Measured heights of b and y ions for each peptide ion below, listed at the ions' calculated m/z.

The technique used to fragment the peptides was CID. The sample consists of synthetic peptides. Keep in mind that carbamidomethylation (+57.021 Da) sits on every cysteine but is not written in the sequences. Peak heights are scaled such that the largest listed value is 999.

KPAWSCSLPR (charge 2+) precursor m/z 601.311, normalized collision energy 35
m/z 175.119; intensity 11; ion y1
m/z 226.155; intensity 115; ion b2
m/z 272.172; intensity 105; ion y2
m/z 297.192; intensity 29; ion b3
m/z 365.671; intensity 3; ion b6^2
m/z 385.256; intensity 28; ion y3
m/z 409.187; intensity 2; ion b7^2
m/z 453.219; intensity 35; ion y7^2
m/z 472.288; intensity 62; ion y4
m/z 483.271; intensity 115; ion b4
m/z 488.737; intensity 16; ion y8^2
m/z 514.255; intensity 15; ion b9^2
m/z 537.263; intensity 999; ion y9^2
m/z 570.303; intensity 91; ion b5
m/z 632.318; intensity 128; ion y5
m/z 719.350; intensity 447; ion y6
m/z 730.334; intensity 14; ion b6
m/z 817.366; intensity 15; ion b7
m/z 905.430; intensity 700; ion y7
m/z 930.450; intensity 115; ion b8
m/z 976.467; intensity 511; ion y8
m/z 1027.503; intensity 26; ion b9
m/z 1073.520; intensity 610; ion y9

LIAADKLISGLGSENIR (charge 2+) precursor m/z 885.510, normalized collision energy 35
m/z 288.203; intensity 11; ion y2
m/z 298.213; intensity 44; ion b3
m/z 369.250; intensity 42; ion b4
m/z 402.246; intensity 77; ion y3
m/z 423.227; intensity 1; ion y8^2
m/z 463.289; intensity 6; ion b9^2
m/z 484.277; intensity 108; ion b5
m/z 523.285; intensity 12; ion y10^2
m/z 531.289; intensity 40; ion y4
m/z 548.342; intensity 6; ion b11^2
m/z 579.828; intensity 8; ion y11^2
m/z 612.372; intensity 256; ion b6
m/z 618.321; intensity 132; ion y5
m/z 620.369; intensity 8; ion b13^2
m/z 643.875; intensity 115; ion y12^2
m/z 675.342; intensity 505; ion y6
m/z 701.388; intensity 57; ion y13^2
m/z 725.456; intensity 451; ion b7
m/z 736.907; intensity 140; ion y14^2
m/z 741.912; intensity 23; ion b15^2
m/z 772.426; intensity 319; ion y15^2
m/z 788.426; intensity 132; ion y7
m/z 798.454; intensity 27; ion b16^2
m/z 828.968; intensity 45; ion y16^2
m/z 838.540; intensity 386; ion b8
m/z 845.448; intensity 485; ion y8
m/z 925.572; intensity 133; ion b9
m/z 932.480; intensity 999; ion y9
m/z 982.593; intensity 57; ion b10
m/z 1045.564; intensity 785; ion y10
m/z 1095.677; intensity 192; ion b11
m/z 1152.699; intensity 61; ion b12
m/z 1158.648; intensity 509; ion y11
m/z 1239.731; intensity 25; ion b13
m/z 1286.743; intensity 149; ion y12
m/z 1368.773; intensity 44; ion b14
m/z 1401.770; intensity 67; ion y13
m/z 1472.807; intensity 21; ion y14
m/z 1482.816; intensity 12; ion b15
m/z 1543.844; intensity 26; ion y15
m/z 1595.900; intensity 40; ion b16

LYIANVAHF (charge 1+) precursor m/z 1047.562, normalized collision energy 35
m/z 303.145; intensity 87; ion y2
m/z 374.182; intensity 126; ion y3
m/z 390.239; intensity 14; ion b3
m/z 461.276; intensity 28; ion b4
m/z 473.251; intensity 116; ion y4
m/z 575.319; intensity 43; ion b5
m/z 587.294; intensity 162; ion y5
m/z 658.331; intensity 191; ion y6
m/z 674.387; intensity 156; ion b6
m/z 745.424; intensity 205; ion b7
m/z 771.415; intensity 164; ion y7
m/z 882.483; intensity 999; ion b8
m/z 934.478; intensity 31; ion y8

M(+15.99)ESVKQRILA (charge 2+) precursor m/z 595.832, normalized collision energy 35
m/z 203.139; intensity 34; ion y2
m/z 277.085; intensity 237; ion b2
m/z 296.144; intensity 1; ion b5^2
m/z 316.223; intensity 16; ion y3
m/z 360.173; intensity 1; ion b6^2
m/z 364.117; intensity 113; ion b3
m/z 364.742; intensity 44; ion y6^2
m/z 414.277; intensity 16; ion y7^2
m/z 438.224; intensity 320; ion b7^2
m/z 457.793; intensity 382; ion y8^2
m/z 463.186; intensity 205; ion b4
m/z 472.324; intensity 231; ion y4
m/z 494.766; intensity 559; ion b8^2
m/z 522.314; intensity 35; ion y9^2
m/z 551.308; intensity 999; ion b9^2
m/z 591.281; intensity 1; ion b5
m/z 600.383; intensity 194; ion y5
m/z 719.339; intensity 70; ion b6
m/z 728.478; intensity 413; ion y6
m/z 827.546; intensity 150; ion y7
m/z 875.440; intensity 38; ion b7
m/z 914.578; intensity 228; ion y8
m/z 988.524; intensity 16; ion b8
m/z 1043.621; intensity 18; ion y9
m/z 1101.609; intensity 1; ion b9

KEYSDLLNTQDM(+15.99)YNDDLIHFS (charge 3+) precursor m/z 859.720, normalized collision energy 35
m/z 252.134; intensity 8; ion y4^2
m/z 253.118; intensity 19; ion y2
m/z 254.624; intensity 6; ion b4^2
m/z 312.137; intensity 16; ion b5^2
m/z 366.190; intensity 50; ion y6^2
m/z 390.177; intensity 364; ion y3
m/z 421.208; intensity 57; ion b3
m/z 425.221; intensity 13; ion b7^2
m/z 482.243; intensity 57; ion b8^2
m/z 503.261; intensity 145; ion y4
m/z 508.240; intensity 72; ion b4
m/z 532.767; intensity 51; ion b9^2
m/z 562.256; intensity 60; ion y9^2
m/z 596.796; intensity 87; ion b10^2
m/z 616.345; intensity 149; ion y5
m/z 623.267; intensity 159; ion b5
m/z 635.774; intensity 88; ion y10^2
m/z 654.309; intensity 130; ion b11^2
m/z 727.827; intensity 134; ion b12^2
m/z 731.372; intensity 205; ion y6
m/z 736.351; intensity 618; ion b6
m/z 757.317; intensity 249; ion y12^2
m/z 807.841; intensity 999; ion y13^2
m/z 809.359; intensity 238; ion b13^2
m/z 846.399; intensity 290; ion y7
m/z 849.435; intensity 646; ion b7
m/z 864.862; intensity 56; ion y14^2
m/z 866.380; intensity 53; ion b14^2
m/z 921.404; intensity 245; ion y15^2
m/z 923.894; intensity 126; ion b15^2
m/z 960.442; intensity 432; ion y8
m/z 963.478; intensity 310; ion b8
m/z 977.946; intensity 147; ion y16^2
m/z 981.407; intensity 207; ion b16^2
m/z 1035.460; intensity 42; ion y17^2
m/z 1037.949; intensity 113; ion b17^2
m/z 1064.526; intensity 117; ion b9
m/z 1078.976; intensity 132; ion y18^2
m/z 1094.491; intensity 612; ion b18^2
m/z 1123.505; intensity 313; ion y9
m/z 1160.507; intensity 80; ion y19^2
m/z 1163.021; intensity 155; ion b19^2
m/z 1192.584; intensity 198; ion b10
m/z 1225.029; intensity 51; ion y20^2
m/z 1236.555; intensity 8; ion b20^2
m/z 1270.541; intensity 113; ion y10
m/z 1307.611; intensity 98; ion b11
m/z 1385.568; intensity 257; ion y11
m/z 1454.647; intensity 29; ion b12
m/z 1513.626; intensity 36; ion y12
m/z 1617.710; intensity 8; ion b13
m/z 1728.717; intensity 7; ion y14
m/z 1731.753; intensity 11; ion b14
m/z 1846.780; intensity 9; ion b15

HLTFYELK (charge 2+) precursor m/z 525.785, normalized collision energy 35
m/z 251.150; intensity 467; ion b2
m/z 260.197; intensity 330; ion y2
m/z 331.668; intensity 3; ion b5^2
m/z 352.198; intensity 39; ion b3
m/z 389.239; intensity 16; ion y3
m/z 396.190; intensity 9; ion b6^2
m/z 452.732; intensity 1; ion b7^2
m/z 457.255; intensity 1; ion y7^2
m/z 499.266; intensity 23; ion b4
m/z 552.303; intensity 25; ion y4
m/z 662.330; intensity 36; ion b5
m/z 699.371; intensity 80; ion y5
m/z 791.372; intensity 566; ion b6
m/z 800.419; intensity 999; ion y6
m/z 904.456; intensity 146; ion b7
m/z 913.503; intensity 254; ion y7

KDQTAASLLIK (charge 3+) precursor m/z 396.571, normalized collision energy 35
m/z 147.113; intensity 104; ion y1
m/z 187.144; intensity 21; ion y3^2
m/z 237.121; intensity 74; ion b4^2
m/z 244.129; intensity 58; ion b2
m/z 260.197; intensity 138; ion y2
m/z 272.640; intensity 539; ion b5^2
m/z 287.202; intensity 215; ion y5^2
m/z 308.158; intensity 212; ion b6^2
m/z 322.721; intensity 335; ion y6^2
m/z 351.674; intensity 136; ion b7^2
m/z 358.239; intensity 95; ion y7^2
m/z 372.188; intensity 35; ion b3
m/z 373.281; intensity 285; ion y3
m/z 408.217; intensity 52; ion b8^2
m/z 464.759; intensity 184; ion b9^2
m/z 472.792; intensity 84; ion y9^2
m/z 473.235; intensity 299; ion b4
m/z 486.365; intensity 203; ion y4
m/z 521.301; intensity 164; ion b10^2
m/z 530.306; intensity 120; ion y10^2
m/z 544.273; intensity 298; ion b5
m/z 573.397; intensity 408; ion y5
m/z 615.310; intensity 65; ion b6
m/z 644.434; intensity 999; ion y6
m/z 702.342; intensity 17; ion b7
m/z 715.471; intensity 31; ion y7
m/z 815.426; intensity 15; ion b8
m/z 816.519; intensity 8; ion y8
m/z 928.510; intensity 8; ion b9

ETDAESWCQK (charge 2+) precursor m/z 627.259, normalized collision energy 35
m/z 231.098; intensity 12; ion b2
m/z 275.171; intensity 56; ion y2
m/z 346.124; intensity 16; ion b3
m/z 417.162; intensity 84; ion b4
m/z 419.182; intensity 12; ion y6^2
m/z 435.202; intensity 372; ion y3
m/z 454.700; intensity 29; ion y7^2
m/z 512.214; intensity 42; ion y8^2
m/z 546.204; intensity 109; ion b5
m/z 562.737; intensity 65; ion y9^2
m/z 621.281; intensity 215; ion y4
m/z 633.236; intensity 8; ion b6
m/z 708.313; intensity 999; ion y5
m/z 819.316; intensity 67; ion b7
m/z 837.356; intensity 328; ion y6
m/z 908.393; intensity 70; ion y7
m/z 979.346; intensity 39; ion b8
m/z 1023.420; intensity 127; ion y8
m/z 1107.405; intensity 123; ion b9
m/z 1124.468; intensity 118; ion y9

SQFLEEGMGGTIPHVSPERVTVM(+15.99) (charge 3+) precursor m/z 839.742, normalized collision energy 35
m/z 265.122; intensity 5; ion y2
m/z 311.173; intensity 28; ion y5^2
m/z 363.166; intensity 184; ion b3
m/z 366.169; intensity 31; ion y3
m/z 424.221; intensity 73; ion y7^2
m/z 465.238; intensity 44; ion y4
m/z 467.737; intensity 25; ion y8^2
m/z 476.250; intensity 78; ion b4
m/z 517.271; intensity 37; ion y9^2
m/z 605.293; intensity 150; ion b5
m/z 621.339; intensity 80; ion y5
m/z 634.327; intensity 665; ion y11^2
m/z 690.869; intensity 340; ion y12^2
m/z 734.336; intensity 261; ion b6
m/z 741.393; intensity 262; ion y13^2
m/z 742.846; intensity 117; ion b14^2
m/z 750.381; intensity 128; ion y6
m/z 769.903; intensity 310; ion y14^2
m/z 791.357; intensity 186; ion b7
m/z 792.380; intensity 136; ion b15^2
m/z 798.414; intensity 999; ion y15^2
m/z 847.434; intensity 78; ion y7
m/z 863.934; intensity 161; ion y16^2
m/z 884.422; intensity 53; ion b17^2
m/z 892.445; intensity 810; ion y17^2
m/z 922.398; intensity 251; ion b8
m/z 934.466; intensity 195; ion y8
m/z 948.943; intensity 58; ion b18^2
m/z 956.966; intensity 803; ion y18^2
m/z 979.419; intensity 165; ion b9
m/z 1026.994; intensity 42; ion b19^2
m/z 1033.535; intensity 105; ion y9
m/z 1127.052; intensity 71; ion b21^2
m/z 1137.488; intensity 169; ion b11
m/z 1170.594; intensity 56; ion y10
m/z 1176.586; intensity 115; ion b22^2
m/z 1215.593; intensity 60; ion y22^2
m/z 1250.572; intensity 78; ion b12
m/z 1267.646; intensity 44; ion y11
m/z 1347.625; intensity 11; ion b13
m/z 1380.730; intensity 25; ion y12
m/z 1481.778; intensity 3; ion y13
m/z 1484.684; intensity 8; ion b14
m/z 1538.800; intensity 10; ion y14
m/z 1896.880; intensity 2; ion b18

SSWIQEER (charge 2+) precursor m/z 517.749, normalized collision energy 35
m/z 175.071; intensity 76; ion b2
m/z 175.119; intensity 76; ion y1
m/z 281.135; intensity 1; ion y4^2
m/z 304.162; intensity 108; ion y2
m/z 337.677; intensity 3; ion y5^2
m/z 361.151; intensity 231; ion b3
m/z 430.717; intensity 999; ion y6^2
m/z 433.204; intensity 230; ion y3
m/z 474.233; intensity 306; ion y7^2
m/z 474.235; intensity 306; ion b4
m/z 561.263; intensity 729; ion y4
m/z 602.293; intensity 71; ion b5
m/z 674.347; intensity 536; ion y5
m/z 731.336; intensity 51; ion b6
m/z 860.378; intensity 299; ion b7
m/z 860.426; intensity 299; ion y6
m/z 947.458; intensity 3; ion y7

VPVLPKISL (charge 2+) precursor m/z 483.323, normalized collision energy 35
m/z 197.128; intensity 94; ion b2
m/z 219.134; intensity 38; ion y2
m/z 279.186; intensity 7; ion y5^2
m/z 296.197; intensity 45; ion b3
m/z 332.218; intensity 5; ion y3
m/z 335.729; intensity 2; ion y6^2
m/z 385.263; intensity 5; ion y7^2
m/z 409.281; intensity 119; ion b4
m/z 417.776; intensity 29; ion b8^2
m/z 433.789; intensity 999; ion y8^2
m/z 460.313; intensity 21; ion y4
m/z 506.334; intensity 3; ion b5
m/z 557.366; intensity 333; ion y5
m/z 634.429; intensity 10; ion b6
m/z 670.450; intensity 148; ion y6
m/z 747.513; intensity 25; ion b7
m/z 769.518; intensity 190; ion y7
m/z 834.545; intensity 17; ion b8
m/z 866.571; intensity 27; ion y8

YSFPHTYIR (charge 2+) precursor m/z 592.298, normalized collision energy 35
m/z 175.119; intensity 15; ion y1
m/z 251.103; intensity 42; ion b2
m/z 276.661; intensity 1; ion y4^2
m/z 288.203; intensity 18; ion y2
m/z 345.190; intensity 334; ion y5^2
m/z 367.169; intensity 2; ion b6^2
m/z 393.716; intensity 374; ion y6^2
m/z 398.171; intensity 10; ion b3
m/z 451.266; intensity 72; ion y3
m/z 467.251; intensity 321; ion y7^2
m/z 495.224; intensity 10; ion b4
m/z 510.767; intensity 131; ion y8^2
m/z 552.314; intensity 174; ion y4
m/z 632.283; intensity 38; ion b5
m/z 689.373; intensity 125; ion y5
m/z 733.330; intensity 23; ion b6
m/z 786.426; intensity 999; ion y6
m/z 896.394; intensity 13; ion b7
m/z 933.494; intensity 104; ion y7
m/z 1009.478; intensity 41; ion b8
m/z 1020.526; intensity 19; ion y8